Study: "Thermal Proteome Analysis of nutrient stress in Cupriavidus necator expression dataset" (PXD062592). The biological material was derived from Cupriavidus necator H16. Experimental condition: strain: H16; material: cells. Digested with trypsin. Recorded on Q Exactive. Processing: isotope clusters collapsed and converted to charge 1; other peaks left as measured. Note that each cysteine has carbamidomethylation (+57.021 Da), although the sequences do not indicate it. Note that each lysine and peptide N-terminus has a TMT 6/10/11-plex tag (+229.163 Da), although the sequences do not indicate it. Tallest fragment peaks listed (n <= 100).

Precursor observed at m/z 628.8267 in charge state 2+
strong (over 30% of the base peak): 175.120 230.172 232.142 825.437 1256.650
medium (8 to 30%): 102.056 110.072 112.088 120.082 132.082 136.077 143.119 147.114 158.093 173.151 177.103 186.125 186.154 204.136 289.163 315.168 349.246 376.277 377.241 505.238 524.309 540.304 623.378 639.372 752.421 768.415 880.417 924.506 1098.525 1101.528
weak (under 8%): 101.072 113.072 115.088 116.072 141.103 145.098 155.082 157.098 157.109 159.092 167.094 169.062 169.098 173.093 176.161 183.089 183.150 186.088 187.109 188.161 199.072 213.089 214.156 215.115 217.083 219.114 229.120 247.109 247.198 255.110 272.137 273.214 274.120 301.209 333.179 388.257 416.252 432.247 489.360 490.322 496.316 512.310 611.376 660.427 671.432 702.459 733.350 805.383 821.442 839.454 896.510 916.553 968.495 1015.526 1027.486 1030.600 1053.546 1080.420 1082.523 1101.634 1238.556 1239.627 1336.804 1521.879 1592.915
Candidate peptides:
1. FFVESENR (high)
Intensity explained: 41% | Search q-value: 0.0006 | Species: Cupriavidus necator
What each peak is:
y1	175.120
y2	289.163
y4	505.238
y6	733.350
y7	880.417
b1	377.241
b2	524.309
b3	623.378
b4	752.421
b5	839.454
b6	968.495
y1-H2O	157.109
y1-NH3	158.093
y2-NH3	272.137
b5-H2O	821.442
a1	349.246
a2	496.316
prec	1256.650
E immonium	102.056
R-NH3 immonium	112.088
F immonium	120.082
intact tag	230.172